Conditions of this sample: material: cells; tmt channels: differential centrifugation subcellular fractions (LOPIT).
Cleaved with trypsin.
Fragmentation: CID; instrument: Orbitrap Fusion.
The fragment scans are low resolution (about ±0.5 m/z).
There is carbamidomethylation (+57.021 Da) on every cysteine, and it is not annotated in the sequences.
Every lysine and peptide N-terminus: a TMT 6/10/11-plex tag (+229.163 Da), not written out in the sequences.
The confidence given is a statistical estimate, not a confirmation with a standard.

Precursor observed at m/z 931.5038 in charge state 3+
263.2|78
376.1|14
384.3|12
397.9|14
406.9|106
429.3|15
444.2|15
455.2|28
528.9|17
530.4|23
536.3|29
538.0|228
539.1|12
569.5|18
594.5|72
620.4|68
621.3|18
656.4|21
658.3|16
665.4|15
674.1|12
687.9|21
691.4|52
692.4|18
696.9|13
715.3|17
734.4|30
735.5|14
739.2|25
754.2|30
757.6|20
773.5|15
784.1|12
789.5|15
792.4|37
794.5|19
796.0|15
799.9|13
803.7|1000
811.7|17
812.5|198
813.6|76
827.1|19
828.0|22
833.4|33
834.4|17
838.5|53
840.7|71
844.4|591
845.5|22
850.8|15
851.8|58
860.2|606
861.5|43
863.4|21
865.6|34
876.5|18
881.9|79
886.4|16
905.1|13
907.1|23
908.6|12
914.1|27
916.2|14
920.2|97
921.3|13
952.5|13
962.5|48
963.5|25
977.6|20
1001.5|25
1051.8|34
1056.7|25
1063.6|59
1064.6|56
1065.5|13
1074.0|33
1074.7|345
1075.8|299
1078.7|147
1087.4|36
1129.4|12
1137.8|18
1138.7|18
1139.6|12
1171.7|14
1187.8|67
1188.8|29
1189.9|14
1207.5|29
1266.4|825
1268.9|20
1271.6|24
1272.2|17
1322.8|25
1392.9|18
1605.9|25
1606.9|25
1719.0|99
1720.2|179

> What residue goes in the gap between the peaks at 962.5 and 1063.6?
Measured gap 101.1 versus residue mass 101.0: a match to threonine (T).

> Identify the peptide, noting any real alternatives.
DFIEVETPTMNVIPGGATAKPF (prob. 0.99)

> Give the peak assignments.
y2: 263.2
y3: 620.4
y4: 691.4
y5: 792.4
y9: 1074.7
y9 2+: 538.0
y10: 1187.8
y10 2+: 594.5
y15 2+: 865.6
b4: 734.4
b5: 833.4
b6: 962.5
b7: 1063.6
b12: 1605.9
b12 2+: 803.7
b13: 1719.0
b13 2+: 860.2
y9-H2O: 1056.7
y16-H2O 2+: 907.1
y3 13C: 621.3
y4 13C: 692.4
b4 13C: 735.5
b5 13C: 834.4
b6 13C: 963.5
y9 13C: 1075.8
y10 13C: 1188.8
b12 13C: 1606.9

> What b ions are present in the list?
b4, b5, b6, b7, b12 and b13.

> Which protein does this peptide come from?
Lysine--tRNA ligase (PAPYR_3512, A0ABQ8UMQ7), residues 267 to 288.

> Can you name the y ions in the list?
y2, y3, y4, y5, y9, y10 and y15.